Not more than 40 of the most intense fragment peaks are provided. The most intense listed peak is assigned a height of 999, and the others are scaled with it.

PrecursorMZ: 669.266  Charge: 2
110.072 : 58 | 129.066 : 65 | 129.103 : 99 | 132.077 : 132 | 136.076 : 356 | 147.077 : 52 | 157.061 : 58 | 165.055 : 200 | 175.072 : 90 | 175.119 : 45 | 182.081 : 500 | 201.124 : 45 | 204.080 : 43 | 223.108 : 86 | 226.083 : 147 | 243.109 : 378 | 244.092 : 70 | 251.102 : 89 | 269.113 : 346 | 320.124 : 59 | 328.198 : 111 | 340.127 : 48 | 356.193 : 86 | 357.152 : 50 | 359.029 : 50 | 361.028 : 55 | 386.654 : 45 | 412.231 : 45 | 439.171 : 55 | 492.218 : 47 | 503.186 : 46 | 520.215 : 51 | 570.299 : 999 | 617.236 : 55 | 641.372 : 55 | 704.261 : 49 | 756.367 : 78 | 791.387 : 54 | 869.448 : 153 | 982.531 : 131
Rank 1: NQGGYGGSSSSSSY
Confidence: 99%
Molecular formula: C53H76N16O25
Share of listed intensity explained: 45%
Bond coverage: 6 of 13
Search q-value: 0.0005
Annotated peaks: 136.08 Imm-Y, 147.08 int. SS-CO, 157.06 int. SS-H2O, 175.07 int. SS, 182.08 y1+, 226.08 b2-NH3+, 243.11 b2+, 251.10 y2-H2O+, 269.11 y2+, 340.13 b4-NH3+, 357.15 b4+, 492.22 a5+, 503.19 b5-NH3+, 520.22 b5+, 617.24 y6+

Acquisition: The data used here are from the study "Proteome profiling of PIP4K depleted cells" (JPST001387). The biological source of the sample is Homo sapiens. Experimental condition: strain: U2OS; material: cells. The proteins underwent trypsin digestion. The peptides were measured on Q Exactive.